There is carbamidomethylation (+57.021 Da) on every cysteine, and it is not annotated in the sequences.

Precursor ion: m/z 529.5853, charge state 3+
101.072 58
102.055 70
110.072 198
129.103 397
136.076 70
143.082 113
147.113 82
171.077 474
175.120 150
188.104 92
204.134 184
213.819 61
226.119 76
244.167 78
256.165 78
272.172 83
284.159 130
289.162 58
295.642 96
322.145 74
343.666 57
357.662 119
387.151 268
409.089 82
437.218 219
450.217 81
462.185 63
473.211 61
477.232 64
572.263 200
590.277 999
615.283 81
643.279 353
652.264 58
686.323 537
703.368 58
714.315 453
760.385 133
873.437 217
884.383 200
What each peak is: y1 147.113, y2 204.134, y5 477.232, y6 590.277, y6++ 295.642, y7 703.368, y8 760.385, y9 873.437, y9++ 437.218, b5 473.211, b7 643.279, b7++ 322.145, b8 714.315, b8++ 357.662, b10 884.383, y1-H2O 129.103, y6-H2O 572.263, y7-NH3++ 343.666, a7 615.283, a8 686.323, P[Oxidation]G-CO internal 143.082, P[Oxidation]G internal 171.077, P[Oxidation]GL internal 284.159, P[Oxidation]GTD internal 387.151
Possible peptides:
1) GRDGSP[Oxidation]GAP[Oxidation]GLP[Oxidation]GTDGK (confidence 0.75)
Neutral mass: 1585.734 Da

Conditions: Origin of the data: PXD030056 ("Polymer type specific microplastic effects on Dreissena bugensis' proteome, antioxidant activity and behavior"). Taxonomy: Dreissena rostriformis bugensis. The sample: material: digestive gland. For digestion, trypsin was used. Data were collected on Q Exactive HF-X.